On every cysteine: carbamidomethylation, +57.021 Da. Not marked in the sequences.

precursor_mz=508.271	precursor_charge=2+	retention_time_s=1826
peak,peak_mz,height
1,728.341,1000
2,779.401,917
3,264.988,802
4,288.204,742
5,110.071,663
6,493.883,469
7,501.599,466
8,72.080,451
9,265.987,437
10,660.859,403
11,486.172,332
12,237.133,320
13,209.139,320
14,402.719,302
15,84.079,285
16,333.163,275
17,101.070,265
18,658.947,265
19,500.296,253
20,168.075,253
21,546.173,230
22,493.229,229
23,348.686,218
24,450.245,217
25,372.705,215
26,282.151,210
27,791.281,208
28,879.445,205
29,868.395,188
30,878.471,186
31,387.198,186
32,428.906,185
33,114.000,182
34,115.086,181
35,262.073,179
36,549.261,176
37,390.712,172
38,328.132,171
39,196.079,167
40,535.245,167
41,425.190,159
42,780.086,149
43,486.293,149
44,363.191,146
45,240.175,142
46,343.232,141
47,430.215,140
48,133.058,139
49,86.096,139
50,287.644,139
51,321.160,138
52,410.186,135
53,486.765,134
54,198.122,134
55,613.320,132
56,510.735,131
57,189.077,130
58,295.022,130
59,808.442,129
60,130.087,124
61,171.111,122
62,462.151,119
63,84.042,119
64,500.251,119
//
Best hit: HVNVYDLR, 98%
Modified residues: none; Molecular formula: C45H70N14O13; Matched intensity: 34%; Bonds covered: 5 of 7; Protein: Mitotic checkpoint protein (L484_003684, W9RAF5); Location: 166-173; Order taken from the database: N3-V4, L7-R8
Ion assignments: 288.204: y2, 779.401: y6, 878.471: y7, 237.133: b2, 450.245: b4, 613.320: b5, 728.341: b6, 549.261: y4-NH3, 333.163: b3-H2O, 209.139: a2, 72.080: immonium V, 86.096: immonium L/I, 110.071: immonium H

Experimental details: Sample organism: Morus alba. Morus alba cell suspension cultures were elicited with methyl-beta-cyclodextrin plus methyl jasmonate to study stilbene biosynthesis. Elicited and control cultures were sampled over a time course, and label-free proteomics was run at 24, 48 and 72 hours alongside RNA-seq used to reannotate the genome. Experimental condition: material: suspension culture cells; extract: total protein, phenol extraction, tryptic digest. For digestion, trypsin was used. Mass spectrometer 6550 iFunnel Q-TOF LC/MS, fragmentation CID.